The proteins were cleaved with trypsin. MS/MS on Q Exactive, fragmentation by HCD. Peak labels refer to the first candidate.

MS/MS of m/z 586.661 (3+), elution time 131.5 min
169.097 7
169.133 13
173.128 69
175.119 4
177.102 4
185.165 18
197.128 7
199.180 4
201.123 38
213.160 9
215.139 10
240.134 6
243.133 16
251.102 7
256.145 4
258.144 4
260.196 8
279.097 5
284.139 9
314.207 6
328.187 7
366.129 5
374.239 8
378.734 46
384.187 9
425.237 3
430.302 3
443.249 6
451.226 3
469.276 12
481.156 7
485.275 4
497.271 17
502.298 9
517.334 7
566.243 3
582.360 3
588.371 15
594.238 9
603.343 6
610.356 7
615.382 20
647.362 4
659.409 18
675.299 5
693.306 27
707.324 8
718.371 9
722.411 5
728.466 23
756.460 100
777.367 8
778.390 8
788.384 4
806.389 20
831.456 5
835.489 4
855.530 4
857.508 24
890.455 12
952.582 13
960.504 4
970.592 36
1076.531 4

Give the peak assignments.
[(260.20, "y2 +IK"), (430.30, "y4 +GI"), (517.33, "y5 +S"), (588.37, "y6 +A"), (659.41, "y7 +A"), (756.46, "y8 +P"), (378.73, "y8++"), (855.53, "y9 +V"), (952.58, "y10 +P"), (213.16, "b2 +IV"), (328.19, "b3 +D"), (693.31, "b6 +YSD"), (806.39, "b7 +L"), (675.30, "b6-H2O"), (788.38, "b7-H2O"), (185.17, "a2"), (240.13, "int(PAA)"), (258.14, "int(SGI)"), (366.13, "int(DYS)"), (384.19, "int(PAASG)"), (425.24, "int(DLPV)"), (481.16, "int(DYSD)"), (497.27, "int(PAASGI)")]

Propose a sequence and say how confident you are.
IVDYSDLPVPAASGIIK
P(correct): 0.99
Probable co-eluting peptide: TVLEILQNIK [z=2] - b2 201.12, b3 314.21, y3 374.24, b4 443.25, y4 502.30, y5 615.38, y6 728.47, y7 857.51, y8 970.59